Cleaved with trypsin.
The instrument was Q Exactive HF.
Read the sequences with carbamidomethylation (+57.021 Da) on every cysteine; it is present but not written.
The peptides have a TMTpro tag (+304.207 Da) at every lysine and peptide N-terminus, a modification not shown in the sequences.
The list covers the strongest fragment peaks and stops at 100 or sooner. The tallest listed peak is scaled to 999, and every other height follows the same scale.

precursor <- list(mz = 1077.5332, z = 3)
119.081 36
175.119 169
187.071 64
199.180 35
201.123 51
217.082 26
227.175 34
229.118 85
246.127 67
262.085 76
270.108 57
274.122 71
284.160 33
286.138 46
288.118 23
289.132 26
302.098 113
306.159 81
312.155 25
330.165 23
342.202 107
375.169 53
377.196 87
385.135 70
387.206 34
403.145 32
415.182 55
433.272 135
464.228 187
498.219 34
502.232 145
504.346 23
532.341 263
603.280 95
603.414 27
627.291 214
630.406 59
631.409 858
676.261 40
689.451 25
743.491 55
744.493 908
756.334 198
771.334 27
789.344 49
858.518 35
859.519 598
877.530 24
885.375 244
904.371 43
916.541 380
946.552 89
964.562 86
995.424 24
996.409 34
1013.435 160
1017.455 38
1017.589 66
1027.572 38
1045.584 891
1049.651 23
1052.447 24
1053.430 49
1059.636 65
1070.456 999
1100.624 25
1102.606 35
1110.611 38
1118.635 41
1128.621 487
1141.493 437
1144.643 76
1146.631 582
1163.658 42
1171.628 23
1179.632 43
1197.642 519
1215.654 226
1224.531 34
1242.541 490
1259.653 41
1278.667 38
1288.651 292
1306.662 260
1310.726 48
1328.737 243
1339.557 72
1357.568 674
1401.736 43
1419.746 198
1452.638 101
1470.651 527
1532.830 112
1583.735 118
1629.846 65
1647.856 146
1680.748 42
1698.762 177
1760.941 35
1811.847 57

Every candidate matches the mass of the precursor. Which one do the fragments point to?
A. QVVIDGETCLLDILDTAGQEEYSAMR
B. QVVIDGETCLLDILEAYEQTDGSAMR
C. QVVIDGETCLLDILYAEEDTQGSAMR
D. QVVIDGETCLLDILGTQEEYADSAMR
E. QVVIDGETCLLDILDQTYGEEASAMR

Answer: A (QVVIDGETCLLDILDTAGQEEYSAMR).

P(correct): 0.99
Fragment annotation:
175.119,y1
187.071,int GE
199.180,int LL-CO
201.123,int ID-CO
217.082,int DT
227.175,int LL
229.118,int ID
246.127,int CL-CO
262.085,int TC
270.108,int GET-H2O
274.122,int CL
286.138,int IDG
288.118,int GET
289.132,y2-NH3
302.098,int DGE
306.159,y2
312.155,int LDT-H2O
330.165,int LDT
342.202,int LLD
375.169,int TCL
377.196,y3
387.206,int CLL
403.145,int DGET
415.182,int IDGE
433.272,b1
464.228,y4
498.219,y8-H2O++
502.232,int CLLD
504.346,a2
532.341,b2
603.414,a3
627.291,y5
631.409,b3
744.493,b4
756.334,y6
859.519,b5
885.375,y7
916.541,b6
995.424,y8-H2O
996.409,y8-NH3
1013.435,y8
1017.589,a7
1027.572,b7-H2O
1045.584,b7
1052.447,y9-H2O
1053.430,y9-NH3
1070.456,y9
1118.635,a8
1128.621,b8-H2O
1141.493,y10
1146.631,b8
1224.531,y11-H2O
1242.541,y11
1278.667,a9
1288.651,b9-H2O
1306.662,b9
1339.557,y12-H2O
1357.568,y12
1401.736,b10-H2O
1419.746,b10
1452.638,y13-H2O
1470.651,y13
1532.830,b11
1583.735,y14
1629.846,b12-H2O
1647.856,b12
1680.748,y15-H2O
1698.762,y15
1760.941,b13
1811.847,y16